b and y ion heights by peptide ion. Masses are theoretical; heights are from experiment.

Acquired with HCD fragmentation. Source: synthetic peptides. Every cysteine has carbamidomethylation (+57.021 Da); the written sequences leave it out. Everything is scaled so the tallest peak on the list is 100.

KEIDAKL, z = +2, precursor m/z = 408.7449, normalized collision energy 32
• x:132.102, ab:82, ion:y1
• x:258.145, ab:36, ion:b2
• x:260.197, ab:100, ion:y2
• x:331.234, ab:91, ion:y3
• x:371.229, ab:55, ion:b3
• x:446.261, ab:55, ion:y4
• x:486.256, ab:91, ion:b4
• x:557.293, ab:91, ion:b5
• x:559.345, ab:55, ion:y5
• x:685.388, ab:27, ion:b6
• x:688.388, ab:73, ion:y6

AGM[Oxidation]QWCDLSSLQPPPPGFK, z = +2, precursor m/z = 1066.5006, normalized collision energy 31
• x:276.101, ab:8, ion:b3
• x:404.160, ab:8, ion:b4
• x:448.255, ab:9, ion:y4
• x:545.308, ab:25, ion:y5
• x:590.239, ab:8, ion:b5
• x:642.361, ab:23, ion:y6
• x:739.414, ab:100, ion:y7
• x:750.270, ab:3, ion:b6
• x:865.297, ab:5, ion:b7
• x:867.472, ab:4, ion:y8
• x:978.381, ab:4, ion:b8
• x:980.556, ab:3, ion:y9
• x:1065.413, ab:3, ion:b9
• x:1067.588, ab:13, ion:y10
• x:1154.620, ab:15, ion:y11
• x:1267.704, ab:4, ion:y12
• x:1382.731, ab:5, ion:y13
• x:1542.762, ab:7, ion:y14
• x:1728.841, ab:1, ion:y15

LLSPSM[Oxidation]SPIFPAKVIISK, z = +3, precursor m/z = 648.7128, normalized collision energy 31
• x:147.113, ab:16, ion:y1
• x:227.175, ab:85, ion:b2
• x:234.145, ab:25, ion:y2
• x:314.207, ab:27, ion:b3
• x:347.229, ab:16, ion:y3
• x:428.287, ab:52, ion:y8++
• x:460.313, ab:11, ion:y4
• x:501.821, ab:19, ion:y9++
• x:559.381, ab:11, ion:y5
• x:606.889, ab:20, ion:y11++
• x:645.328, ab:4, ion:b6
• x:650.405, ab:27, ion:y12++
• x:687.476, ab:9, ion:y6
• x:723.923, ab:17, ion:y13++
• x:732.360, ab:3, ion:b7
• x:758.513, ab:8, ion:y7
• x:767.439, ab:34, ion:y14++
• x:815.965, ab:100, ion:y15++
• x:855.566, ab:73, ion:y8
• x:855.997, ab:3, ion:b16++
• x:859.482, ab:99, ion:y16++
• x:942.496, ab:6, ion:b9
• x:1002.635, ab:18, ion:y9
• x:1115.719, ab:3, ion:y10
• x:1212.771, ab:29, ion:y11
• x:1299.803, ab:17, ion:y12
• x:1446.839, ab:3, ion:y13
• x:1533.871, ab:3, ion:y14

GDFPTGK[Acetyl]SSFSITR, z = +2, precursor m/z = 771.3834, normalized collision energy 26
• x:175.119, ab:4, ion:y1
• x:276.167, ab:6, ion:y2
• x:320.124, ab:4, ion:b3
• x:389.251, ab:2, ion:y3
• x:417.177, ab:3, ion:b4
• x:476.283, ab:5, ion:y4
• x:518.225, ab:3, ion:b5
• x:563.299, ab:2, ion:y10++
• x:611.825, ab:100, ion:y11++
• x:623.351, ab:2, ion:y5
• x:685.359, ab:27, ion:y12++
• x:710.383, ab:8, ion:y6
• x:745.352, ab:4, ion:b7
• x:797.415, ab:26, ion:y7
• x:832.384, ab:1, ion:b8
• x:967.521, ab:7, ion:y8
• x:1024.542, ab:17, ion:y9
• x:1125.590, ab:14, ion:y10
• x:1222.643, ab:18, ion:y11

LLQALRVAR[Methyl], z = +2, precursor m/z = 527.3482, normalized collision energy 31
• x:189.135, ab:100, ion:y1
• x:227.175, ab:36, ion:b2
• x:260.172, ab:10, ion:y2
• x:314.716, ab:4, ion:y5++
• x:350.235, ab:3, ion:y6++
• x:355.234, ab:24, ion:b3
• x:359.240, ab:19, ion:y3
• x:414.264, ab:32, ion:y7++
• x:426.271, ab:10, ion:b4
• x:470.806, ab:25, ion:y8++
• x:515.341, ab:3, ion:y4
• x:695.456, ab:11, ion:b6
• x:699.462, ab:10, ion:y6
• x:794.525, ab:9, ion:b7
• x:827.521, ab:9, ion:y7
• x:865.562, ab:63, ion:b8